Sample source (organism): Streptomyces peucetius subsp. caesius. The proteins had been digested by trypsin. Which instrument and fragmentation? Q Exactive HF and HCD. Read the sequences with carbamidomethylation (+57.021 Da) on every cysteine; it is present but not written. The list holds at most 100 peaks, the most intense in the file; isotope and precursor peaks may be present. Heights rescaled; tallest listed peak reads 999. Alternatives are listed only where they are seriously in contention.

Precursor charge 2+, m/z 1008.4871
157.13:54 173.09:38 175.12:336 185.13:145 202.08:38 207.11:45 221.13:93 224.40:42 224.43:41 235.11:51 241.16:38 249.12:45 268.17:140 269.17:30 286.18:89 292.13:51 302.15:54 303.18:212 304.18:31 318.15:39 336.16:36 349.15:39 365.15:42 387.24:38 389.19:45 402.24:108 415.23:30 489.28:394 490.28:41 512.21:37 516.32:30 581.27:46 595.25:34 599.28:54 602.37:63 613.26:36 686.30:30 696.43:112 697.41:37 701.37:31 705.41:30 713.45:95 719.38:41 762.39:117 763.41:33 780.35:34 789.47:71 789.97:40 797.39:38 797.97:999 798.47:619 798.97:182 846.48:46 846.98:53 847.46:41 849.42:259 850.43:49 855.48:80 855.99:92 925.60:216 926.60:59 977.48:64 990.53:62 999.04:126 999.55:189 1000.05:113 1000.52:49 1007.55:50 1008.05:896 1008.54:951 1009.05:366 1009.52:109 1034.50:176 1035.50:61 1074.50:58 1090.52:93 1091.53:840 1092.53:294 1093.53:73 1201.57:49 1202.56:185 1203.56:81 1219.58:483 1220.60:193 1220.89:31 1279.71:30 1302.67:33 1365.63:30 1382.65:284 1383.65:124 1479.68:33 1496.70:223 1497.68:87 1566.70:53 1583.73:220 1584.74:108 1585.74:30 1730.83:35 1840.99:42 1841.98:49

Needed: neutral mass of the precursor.
First m/z − 1.00728, then × 2: 2014.960 Da.

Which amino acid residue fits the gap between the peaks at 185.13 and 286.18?
The residue matching the gap of 101.05 is threonine (T), residue mass 101.05.

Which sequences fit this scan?
IATFSNYQGGQSCISVQR
ID confidence: secure, 99%

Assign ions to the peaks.
157.13 a2 | 173.09 internal AT | 175.12 y1 | 185.13 b2 | 202.08 internal SN | 207.11 internal FS-CO | 221.13 internal TF-CO | 235.11 internal FS | 249.12 internal TF | 268.17 b3-H2O | 269.17 b3-H2O 13C | 286.18 b3 | 292.13 internal YQ | 303.18 y2 | 318.15 internal TFS-H2O | 336.16 internal TFS | 349.15 internal FSN | 365.15 internal SNY | 402.24 y3 | 415.23 b4-H2O | 489.28 y4 | 490.28 y4 13C | 512.21 internal FSNY | 602.37 y5 | 762.39 y6 | 780.35 b7-NH3 | 797.39 b7 | 849.42 y7 | 850.43 y7 13C | 977.48 y8 | 1034.50 y9 | 1035.50 y9 13C | 1074.50 y10-NH3 | 1091.53 y10 | 1092.53 y10 13C | 1093.53 y10 13C2 | 1201.57 y11-H2O | 1202.56 y11-NH3 | 1203.56 y11-NH3 13C | 1219.58 y11 | 1220.60 y11 13C | 1365.63 y12-NH3 | 1382.65 y12 | 1383.65 y12 13C | 1479.68 y13-NH3 | 1496.70 y13 | 1566.70 y14-NH3 | 1583.73 y14 | 1584.74 y14 13C | 1585.74 y14 13C2

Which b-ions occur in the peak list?
b2, b3 and b7.